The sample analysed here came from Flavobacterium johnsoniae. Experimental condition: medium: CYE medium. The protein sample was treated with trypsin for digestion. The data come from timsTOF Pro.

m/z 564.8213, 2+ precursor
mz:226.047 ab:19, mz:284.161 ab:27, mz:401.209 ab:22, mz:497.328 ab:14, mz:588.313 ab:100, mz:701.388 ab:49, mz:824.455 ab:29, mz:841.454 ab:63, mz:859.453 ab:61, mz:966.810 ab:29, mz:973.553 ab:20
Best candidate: GVLGTIADNRL (good)
Mods: none
Theoretical neutral mass: 1127.6299 Da
Error: -1.6 ppm
Cleavages seen: 4 of 10
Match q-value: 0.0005
Organism: Flavobacterium johnsoniae
Precursor neutral mass: 1127.628 Da
Stretches of unproven order: G1-L3, G4-T5, A7-N9, R10-L11
Peak annotations:
588.313,y5
701.388,y6
841.454,b9
859.453,y8